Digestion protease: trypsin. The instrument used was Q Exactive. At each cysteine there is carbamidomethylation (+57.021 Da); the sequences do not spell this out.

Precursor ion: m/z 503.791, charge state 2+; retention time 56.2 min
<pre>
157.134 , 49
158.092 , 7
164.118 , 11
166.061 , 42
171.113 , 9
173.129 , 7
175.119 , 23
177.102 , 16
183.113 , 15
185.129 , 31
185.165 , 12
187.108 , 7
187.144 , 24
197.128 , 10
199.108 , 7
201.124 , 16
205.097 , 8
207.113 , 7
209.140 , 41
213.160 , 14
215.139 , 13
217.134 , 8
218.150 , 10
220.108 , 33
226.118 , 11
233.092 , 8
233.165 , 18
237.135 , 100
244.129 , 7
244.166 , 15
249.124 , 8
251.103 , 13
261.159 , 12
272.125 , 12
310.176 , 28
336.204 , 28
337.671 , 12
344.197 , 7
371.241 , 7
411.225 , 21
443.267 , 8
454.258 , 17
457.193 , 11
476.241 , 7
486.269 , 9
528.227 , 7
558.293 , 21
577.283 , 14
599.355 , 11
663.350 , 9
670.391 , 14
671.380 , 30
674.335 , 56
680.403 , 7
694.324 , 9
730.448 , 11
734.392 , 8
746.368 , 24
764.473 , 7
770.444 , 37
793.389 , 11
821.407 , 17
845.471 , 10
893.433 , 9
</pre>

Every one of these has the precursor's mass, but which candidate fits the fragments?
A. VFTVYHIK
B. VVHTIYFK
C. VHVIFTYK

C
In terms of matched b and y ions, the counts are 1 for A, 3 for B and 8 for C.

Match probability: 0.99
Matched peaks: 310.176 y2; 411.225 y3; 558.293 y4; 671.380 y5; 770.444 y6; 454.258 y7++; 237.135 b2; 336.204 b3; 209.140 a2